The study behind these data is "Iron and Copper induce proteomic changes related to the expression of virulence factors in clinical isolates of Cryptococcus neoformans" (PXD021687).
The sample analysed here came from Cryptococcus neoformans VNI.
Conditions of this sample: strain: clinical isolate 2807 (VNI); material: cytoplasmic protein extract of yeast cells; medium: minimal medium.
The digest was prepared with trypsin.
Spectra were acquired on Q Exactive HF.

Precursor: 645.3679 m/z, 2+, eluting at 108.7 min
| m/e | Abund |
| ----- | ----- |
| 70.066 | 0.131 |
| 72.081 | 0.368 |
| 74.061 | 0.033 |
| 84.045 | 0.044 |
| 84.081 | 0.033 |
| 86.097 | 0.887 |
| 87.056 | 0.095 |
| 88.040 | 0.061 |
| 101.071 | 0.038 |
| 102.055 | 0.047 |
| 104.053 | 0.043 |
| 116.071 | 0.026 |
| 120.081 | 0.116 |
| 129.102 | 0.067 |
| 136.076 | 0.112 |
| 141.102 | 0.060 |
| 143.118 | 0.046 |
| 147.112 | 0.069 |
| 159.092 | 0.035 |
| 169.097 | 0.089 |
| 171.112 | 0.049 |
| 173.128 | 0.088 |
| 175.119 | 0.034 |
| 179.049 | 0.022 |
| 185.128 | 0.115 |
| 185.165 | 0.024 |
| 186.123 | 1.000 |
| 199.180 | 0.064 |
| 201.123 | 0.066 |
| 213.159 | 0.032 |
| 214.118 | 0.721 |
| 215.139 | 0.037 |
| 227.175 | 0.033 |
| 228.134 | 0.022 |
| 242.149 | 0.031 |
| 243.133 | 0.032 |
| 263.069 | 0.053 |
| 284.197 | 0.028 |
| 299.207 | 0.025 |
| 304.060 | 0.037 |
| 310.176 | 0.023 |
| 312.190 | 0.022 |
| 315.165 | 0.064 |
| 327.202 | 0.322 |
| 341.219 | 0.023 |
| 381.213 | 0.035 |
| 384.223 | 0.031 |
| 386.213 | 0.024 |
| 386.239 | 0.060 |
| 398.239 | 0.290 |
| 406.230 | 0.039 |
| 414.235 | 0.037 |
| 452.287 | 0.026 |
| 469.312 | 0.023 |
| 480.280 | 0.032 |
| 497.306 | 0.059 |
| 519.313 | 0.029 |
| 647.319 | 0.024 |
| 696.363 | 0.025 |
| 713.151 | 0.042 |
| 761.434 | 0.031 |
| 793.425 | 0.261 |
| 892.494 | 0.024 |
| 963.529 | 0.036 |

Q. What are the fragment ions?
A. 147.11 (y1 +K), 793.43 (y7), 892.49 (y8 +V), 963.53 (y9 +A), 214.12 (b2 +NV), 327.20 (b3 +L), 398.24 (b4 +A), 497.31 (b5 +V), 129.10 (y1-18), 310.18 (b3-17), 381.21 (b4-17), 480.28 (b5-17), 87.06 (a1), 186.12 (a2), 299.21 (a3), 469.31 (a5), 143.12 (int AV-28), 171.11 (int AV), 185.13 (int LA), 185.17 (int VL-28), 213.16 (int VL), 284.20 (int VLA), 647.32 (int PFMTGI), 70.07 (P immonium), 72.08 (V immonium), 74.06 (T immonium), 84.08 (K-17 immonium), 86.10 (L/I immonium), 104.05 (M immonium), 120.08 (F immonium)

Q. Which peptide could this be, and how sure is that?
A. NVLAVPFMTGIK (confident)

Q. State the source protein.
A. Dolichyl-diphosphooligosaccharide--protein glycosyltransferase subunit 1 (CNAG_04715, J9VTC9), residues 364 to 375.

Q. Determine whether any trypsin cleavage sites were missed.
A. None were missed.